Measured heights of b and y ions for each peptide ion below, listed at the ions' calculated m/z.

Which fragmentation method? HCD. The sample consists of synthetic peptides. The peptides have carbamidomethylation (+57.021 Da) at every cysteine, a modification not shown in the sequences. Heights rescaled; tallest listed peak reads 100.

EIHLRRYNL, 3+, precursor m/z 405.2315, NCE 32
(132.102;21) y1
(361.209;30) y5²⁺
(417.751;33) y6²⁺
(486.280;100) y7²⁺
(541.796;7) b8²⁺
(542.822;16) y8²⁺

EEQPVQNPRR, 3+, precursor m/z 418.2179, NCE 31
(175.119;8) y1
(259.092;2) b2
(271.662;2) y4²⁺
(335.691;9) y5²⁺
(385.225;14) y6²⁺
(428.273;1) y3
(433.751;100) y7²⁺
(497.781;6) y8²⁺
(562.302;2) y9²⁺
(670.374;2) y5
(769.443;1) y6

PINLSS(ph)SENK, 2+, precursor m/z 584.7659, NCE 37
(147.113;59) y1
(211.144;96) b2
(261.156;53) y2
(325.187;100) b3
(390.198;10) y3
(438.271;11) b4
(477.230;22) y4

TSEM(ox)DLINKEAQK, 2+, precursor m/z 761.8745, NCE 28
(147.113;33) y1
(275.171;17) y2
(346.208;50) y3
(475.251;33) y4
(580.192;33) b5
(603.313;50) y10²⁺
(667.835;100) y11²⁺
(693.276;33) b6
(711.351;33) y12²⁺
(717.389;83) y6
(806.360;17) b7
(830.473;83) y7
(943.557;33) y8
(1058.584;50) y9
(1177.541;17) b10
(1248.578;33) b11
(1376.636;17) b12

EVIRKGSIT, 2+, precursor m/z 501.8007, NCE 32
(120.066;100) y1
(229.118;37) b2
(233.150;18) y2
(385.730;18) b7²⁺
(387.745;37) y7²⁺
(437.279;34) y8²⁺
(442.272;37) b8²⁺
(626.398;18) b5
(661.399;26) y6
(770.452;61) b7
(774.483;71) y7

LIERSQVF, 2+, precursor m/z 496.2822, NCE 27
(166.086;66) y1
(227.175;22) b2
(265.155;15) y2
(364.208;19) b6²⁺
(413.743;7) b7²⁺
(439.740;1) y7²⁺
(512.319;4) b4
(599.351;4) b5
(636.346;7) y5
(727.410;84) b6
(765.389;100) y6
(826.478;62) b7
(878.473;21) y7

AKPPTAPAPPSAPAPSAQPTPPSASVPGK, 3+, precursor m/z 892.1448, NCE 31
(147.113;5) y1
(200.139;10) b2
(204.134;11) y2
(297.192;3) b3
(301.187;98) y3
(371.708;5) y8²⁺
(400.255;5) y4
(416.240;2) b9²⁺
(420.235;66) y9²⁺
(470.759;2) y10²⁺
(487.287;5) y5
(495.293;2) b5
(508.282;2) b11²⁺
(519.285;7) y11²⁺
(543.801;5) b12²⁺
(558.325;5) y6
(566.330;8) b6
(583.314;4) y12²⁺
(592.327;9) b13²⁺
(627.846;4) b14²⁺
(645.357;4) y7
(662.349;3) y14²⁺
(663.382;4) b7
(676.372;2) b15²⁺
(710.875;13) y15²⁺
(719.888;4) b16²⁺
(734.420;21) b8
(742.409;16) y8
(746.394;6) y16²⁺
(755.407;7) b17²⁺
(794.920;2) y17²⁺
(819.436;7) b18²⁺
(831.472;3) b9
(839.462;100) y9
(918.486;3) b20²⁺
(922.481;1) y20²⁺
(940.510;11) y10
(971.007;2) y21²⁺
(1015.557;8) b11
(1037.563;99) y11
(1086.594;45) b12
(1165.621;3) y12
(1183.647;3) b13
(1189.621;1) y26²⁺
(1236.658;6) y13
(1254.684;64) b14
(1323.690;4) y14
(1420.743;10) y15
(1491.780;2) y16
(1509.806;8) b17
(1637.865;13) b18
(1835.965;1) b20

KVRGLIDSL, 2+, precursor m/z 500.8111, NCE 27
(132.102;61) y1
(219.134;65) y2
(228.171;2) b2
(334.161;13) y3
(334.234;15) b6²⁺
(384.272;8) b3
(391.748;98) b7²⁺
(435.264;100) b8²⁺
(441.293;2) b4
(447.245;3) y4
(554.377;16) b5
(617.350;2) y6
(667.461;55) b6
(773.452;15) y7
(782.488;73) b7
(869.520;48) b8
(872.520;17) y8

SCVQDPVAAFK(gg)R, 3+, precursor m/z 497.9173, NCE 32
(175.119;13) y1
(248.070;18) b2
(318.185;4) y4²⁺
(347.138;12) b3
(353.703;2) y5²⁺
(417.257;10) y2
(451.764;5) y7²⁺
(475.197;7) b4
(564.325;26) y3
(590.224;27) b5
(635.362;39) y4
(687.277;14) b6
(706.399;100) y5
(786.345;6) b7
(805.468;8) y6
(902.521;16) y7
(1017.548;7) y8

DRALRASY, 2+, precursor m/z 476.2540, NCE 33
(182.081;22) y1
(269.113;12) y2
(272.135;5) b2
(306.682;11) b5²⁺
(342.201;3) b6²⁺
(343.172;2) b3
(385.717;12) b7²⁺
(418.741;100) y7²⁺
(456.257;5) b4
(496.251;6) y4
(609.336;8) y5
(680.373;23) y6

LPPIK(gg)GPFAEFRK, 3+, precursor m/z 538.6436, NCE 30
(147.113;2) y1
(211.144;14) b2
(290.166;1) y4²⁺
(308.197;2) b3
(325.685;2) y5²⁺
(447.745;5) y7²⁺
(450.282;7) y3
(476.256;3) y8²⁺
(579.325;9) y4
(597.325;14) y9²⁺
(650.362;16) y5
(653.867;7) y10²⁺
(702.393;100) y11²⁺
(720.440;2) b6
(750.920;24) y12²⁺
(797.430;6) y6
(894.483;6) y7
(951.505;15) y8
(1193.643;5) y9